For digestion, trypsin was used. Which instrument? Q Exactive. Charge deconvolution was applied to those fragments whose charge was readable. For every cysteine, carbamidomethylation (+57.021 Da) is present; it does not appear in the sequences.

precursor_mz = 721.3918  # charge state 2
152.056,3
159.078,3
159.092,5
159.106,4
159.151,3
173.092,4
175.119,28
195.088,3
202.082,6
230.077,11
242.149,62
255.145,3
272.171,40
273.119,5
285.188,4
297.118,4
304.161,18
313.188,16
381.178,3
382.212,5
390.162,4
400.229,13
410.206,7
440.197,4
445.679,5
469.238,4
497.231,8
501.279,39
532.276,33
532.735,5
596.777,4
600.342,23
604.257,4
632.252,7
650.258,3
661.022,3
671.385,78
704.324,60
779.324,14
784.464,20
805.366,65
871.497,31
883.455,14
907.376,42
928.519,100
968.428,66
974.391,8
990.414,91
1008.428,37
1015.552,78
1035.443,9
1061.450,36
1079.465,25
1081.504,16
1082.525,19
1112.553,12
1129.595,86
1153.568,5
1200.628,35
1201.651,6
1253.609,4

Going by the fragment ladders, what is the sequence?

The precursor ion at m/z 721.3918 carries charge 2+, so its neutral mass is 1440.769 Da.

y fragments, read from the C-terminus, starting with one water and one proton (19.018):
y1 175.119: +156.101 = R
y2 272.171: +97.052 = P
y3 400.229: +128.058 = Q
y4 501.279: +101.050 = T
y5 600.342: +99.063 = V
y6 671.385: +71.043 = A
y7 784.464: +113.079 = L/I
y8 871.497: +87.033 = S
y9 928.519: +57.022 = G
y10 1015.552: +87.033 = S
y11 1129.595: +114.043 = N
y12 1200.628: +71.033 = A
MH+ - last y ion: 241.15 = a gap (could be L/I + Q, in either order)

b ladder, starting at 1.007 for a proton, read from the N-terminus:
b? 242.149: +241.142 = a gap (could be L/I + Q, in either order)
b? 313.188: +71.039 = A

From these steps alone: [241.142 Da]ANSGSLAVTQPR. I and L are not distinguished.

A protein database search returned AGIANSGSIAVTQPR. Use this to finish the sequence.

AGI weighs 241.143, for the gap of 241.142.
Its calculated mass is 1440.768 Da, and the precursor gives 1440.769.

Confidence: confident, 99%
Ions assigned:
y1 175.119
int. NS 202.082
b3 242.149
y2-NH3 255.145
y2 272.171
int. ANS 273.119
b4 313.188
y3 400.229
b5-NH3 410.206
b6-NH3 497.231
y4 501.279
y5 600.342
y6 671.385
y7 784.464
y8 871.497
y9 928.519
y10 1015.552
y11 1129.595
y12 1200.628